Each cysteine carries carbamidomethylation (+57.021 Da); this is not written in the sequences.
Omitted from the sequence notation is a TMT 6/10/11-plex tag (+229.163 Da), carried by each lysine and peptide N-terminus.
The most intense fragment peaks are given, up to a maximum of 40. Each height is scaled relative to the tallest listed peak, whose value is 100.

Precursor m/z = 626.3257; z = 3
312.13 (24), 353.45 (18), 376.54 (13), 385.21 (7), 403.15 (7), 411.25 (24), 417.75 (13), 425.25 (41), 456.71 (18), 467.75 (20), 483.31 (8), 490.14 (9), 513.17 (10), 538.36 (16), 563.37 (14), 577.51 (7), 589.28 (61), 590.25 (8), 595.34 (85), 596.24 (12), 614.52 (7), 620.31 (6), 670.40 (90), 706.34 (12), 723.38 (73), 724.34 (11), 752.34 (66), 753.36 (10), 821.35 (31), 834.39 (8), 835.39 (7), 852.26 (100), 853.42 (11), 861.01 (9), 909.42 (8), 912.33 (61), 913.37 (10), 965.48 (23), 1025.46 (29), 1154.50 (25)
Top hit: EMVYCLEQGLIHR
Estimated probability: 0.99
PTMs: only the fixed ones; Molecular formula: C79[13C]4H134N21[15N]O23S2; Theoretical neutral mass: 1875.9538 Da; Backbone bonds with an ion: 10 of 12
Fragment assignments:
ion	m/z
y2	312.13
y3	425.25
y4	538.36
y5	595.34
y6	723.38
y8	965.48
y8^2+	483.31
y9^2+	563.37
b2	490.14
b3	589.28
b4	752.34
b5	912.33
b5^2+	456.71
b6	1025.46
b6^2+	513.17
b7	1154.50
b9^2+	670.40
y6-NH3	706.34
y7-H2O	834.39
y7-H2O^2+	417.75
b12^2+ or y7	852.26
p-H2O^3+	620.31
b3 13C	590.25
y5 13C	596.24
y6 13C	724.34
b4 13C	753.36
b5 13C	913.37

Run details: Sample from Homo sapiens. The sample: run type: fraction series; strain: Jurkat; material: cells; health: T-cell acute lymphoblastic leukemia cell line; time: 4 hours; tmt channels: vehicle (DMSO) x3, ALV1 1 µM, ALV2 1 µM; fraction: 1. Proteolysis: trypsin. Spectra were acquired by CID fragmentation; the instrument was Orbitrap Fusion Lumos. Expect fragment mass errors of up to 0.5 m/z.